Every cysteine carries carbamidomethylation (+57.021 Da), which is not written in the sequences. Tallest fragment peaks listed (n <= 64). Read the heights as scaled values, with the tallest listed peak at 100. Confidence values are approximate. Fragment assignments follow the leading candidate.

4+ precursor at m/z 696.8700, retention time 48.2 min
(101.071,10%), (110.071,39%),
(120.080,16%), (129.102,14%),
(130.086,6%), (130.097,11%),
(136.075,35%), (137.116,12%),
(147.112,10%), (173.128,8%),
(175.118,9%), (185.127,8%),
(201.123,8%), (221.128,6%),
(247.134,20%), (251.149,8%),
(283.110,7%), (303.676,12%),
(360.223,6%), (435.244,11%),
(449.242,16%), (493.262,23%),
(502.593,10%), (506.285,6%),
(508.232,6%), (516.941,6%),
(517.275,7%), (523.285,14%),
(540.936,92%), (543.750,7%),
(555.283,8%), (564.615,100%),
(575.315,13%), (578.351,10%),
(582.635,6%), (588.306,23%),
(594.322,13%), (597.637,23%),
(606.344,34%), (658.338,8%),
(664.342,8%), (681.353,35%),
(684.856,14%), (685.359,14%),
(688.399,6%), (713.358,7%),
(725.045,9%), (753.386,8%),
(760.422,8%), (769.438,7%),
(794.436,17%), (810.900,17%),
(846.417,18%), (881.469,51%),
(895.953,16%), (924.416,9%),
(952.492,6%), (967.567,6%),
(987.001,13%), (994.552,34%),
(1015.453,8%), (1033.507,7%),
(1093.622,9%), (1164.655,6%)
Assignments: 101.07 immonium Q, 110.07 immonium H, 129.10 y1-H2O, 130.09 y1-NH3, 136.08 immonium Y, 147.11 y1, 173.13 LS-CO internal, 201.12 LS internal, 247.13 b4(2+), 251.15 HL internal, 303.68 b5(2+), 360.22 y3, 449.24 b8(2+), 493.26 b4, 502.59 b13(3+), 523.29 y4, 540.94 b14(3+), 564.62 b15(3+), 578.35 a5, 594.32 y5, 597.64 b16(3+), 606.34 b5, 664.34 b18(3+), 681.35 y6, 684.86 b12(2+), 685.36 b12(2+) M+1, 753.39 b13(2+), 760.42 b7, 794.44 y7, 810.90 b14(2+), 846.42 b15(2+), 881.47 y8, 895.95 b16(2+), 952.49 b17(2+), 987.00 b18-H2O(2+), 994.55 y9, 1093.62 y10, 1164.66 y11
Leading candidate: RAHQLPGHLTQEHDAVLSLSAYNVK - 0.99
PTMs: none
Molecular formula: C122H194N38O37
Theoretical neutral mass: 2783.4467 Da
Source protein: Cerebral cavernous malformations 2 protein (CCM2, Q9BSQ5)
Location: 97-121
Taxon: Homo sapiens
Precursor neutral mass: 2783.451 Da
Stretches of unproven order: R1-Q4, P6-G7, L9-E12, N23-V24

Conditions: The sample analysed here came from Homo sapiens. Conditions of this sample: strain: HEK293; material: cells; method: SILAC labelling; fraction: 04. Digest: trypsin. The method of fragmentation was HCD.